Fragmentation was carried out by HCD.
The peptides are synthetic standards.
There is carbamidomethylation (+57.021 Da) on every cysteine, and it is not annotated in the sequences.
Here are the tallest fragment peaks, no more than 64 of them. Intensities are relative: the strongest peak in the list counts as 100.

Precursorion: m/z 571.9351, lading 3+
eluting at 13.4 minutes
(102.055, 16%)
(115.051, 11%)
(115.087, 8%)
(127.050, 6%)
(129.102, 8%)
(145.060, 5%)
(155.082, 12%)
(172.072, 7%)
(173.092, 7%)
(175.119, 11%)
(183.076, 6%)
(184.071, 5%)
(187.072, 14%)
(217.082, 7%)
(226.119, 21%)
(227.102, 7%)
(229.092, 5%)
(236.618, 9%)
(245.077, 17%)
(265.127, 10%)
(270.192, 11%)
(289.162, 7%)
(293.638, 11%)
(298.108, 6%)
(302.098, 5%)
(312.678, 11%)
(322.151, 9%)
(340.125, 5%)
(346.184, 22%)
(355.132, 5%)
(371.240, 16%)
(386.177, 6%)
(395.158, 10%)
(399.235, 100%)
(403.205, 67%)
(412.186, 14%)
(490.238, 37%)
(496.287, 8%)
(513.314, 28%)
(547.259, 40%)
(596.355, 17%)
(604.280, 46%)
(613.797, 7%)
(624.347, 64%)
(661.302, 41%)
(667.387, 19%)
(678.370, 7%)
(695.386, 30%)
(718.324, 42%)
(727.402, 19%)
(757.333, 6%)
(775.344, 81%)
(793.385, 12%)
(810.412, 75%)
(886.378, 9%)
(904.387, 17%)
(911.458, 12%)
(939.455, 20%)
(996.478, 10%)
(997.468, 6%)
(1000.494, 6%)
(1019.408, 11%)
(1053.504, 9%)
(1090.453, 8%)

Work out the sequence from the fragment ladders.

The neutral mass calculated from the precursor m/z 571.9351 and charge 3+ is 1712.783 Da.

y ladder as read from the C-terminus, with water plus a proton (19.018) as the base:
y1 175.119: +156.101 = R
y(n) 289.162: +114.043 = perhaps N, or G + G
y(n) 346.184: +57.022 = G
y(n) 403.205: +57.021 = G
y(n) 490.238: +87.033 = S
y(n) 547.259: +57.021 = G
y(n) 604.280: +57.021 = G
y(n) 661.302: +57.022 = G
y(n) 718.324: +57.022 = G
y(n) 775.344: +57.020 = G
y(n) 904.387: +129.043 = E
y(n) 1019.408: +115.021 = D
y(n) 1090.453: +71.045 = A
Remaining mass between the last y ion and MH+: 623.34 = residues not identified by this step

The b ladder begins at 1.007 (a proton) and is read from the N-terminus:
b2 270.192: +269.185 = a mass that would fit L/I + R
b3 399.235: +129.043 = E
b4 496.287: +97.052 = P
b5 624.347: +128.060 = Q
b6 695.386: +71.039 = A
b7 810.412: +115.026 = D
b8 939.455: +129.043 = E
b9 996.478: +57.023 = G
b10 1053.504: +57.026 = G

Partial sequence: [269.185 Da]EPQADEGGGGGSGG[114.043 Da]R.

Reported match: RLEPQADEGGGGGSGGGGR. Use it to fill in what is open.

The gap of 269.185 is RL, calculated 269.185.
The gap of 114.043 is GG, calculated 114.043.
Calculated mass 1712.783 Da; observed 1712.783 Da.

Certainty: 99%
Ions assigned:
102.055 → immonium E
115.051 → int. GG
127.050 → int. GS-H2O
145.060 → int. GS
172.072 → int. GGG
175.119 → y1
187.072 → int. AD
217.082 → int. DE-CO
226.119 → int. PQ
227.102 → int. EP
229.092 → int. GGGG
236.618 → y6-H2O²⁺
245.077 → int. DE
265.127 → y7-H2O²⁺
270.192 → b2
289.162 → y3
293.638 → y8-H2O²⁺
302.098 → int. DEG
312.678 → b5²⁺
322.151 → y9-H2O²⁺
346.184 → y4
371.240 → a3
386.177 → y5-NH3
399.235 → b3
403.205 → y5
412.186 → int. PQAD
490.238 → y6
496.287 → b4
547.259 → y7
596.355 → a5
604.280 → y8
624.347 → b5
661.302 → y9
667.387 → a6
695.386 → b6
718.324 → y10
757.333 → y11-H2O
775.344 → y11
793.385 → b7-NH3
810.412 → b7
886.378 → y12-H2O
904.387 → y12
911.458 → a8
939.455 → b8
996.478 → b9
1019.408 → y13
1053.504 → b10
1090.453 → y14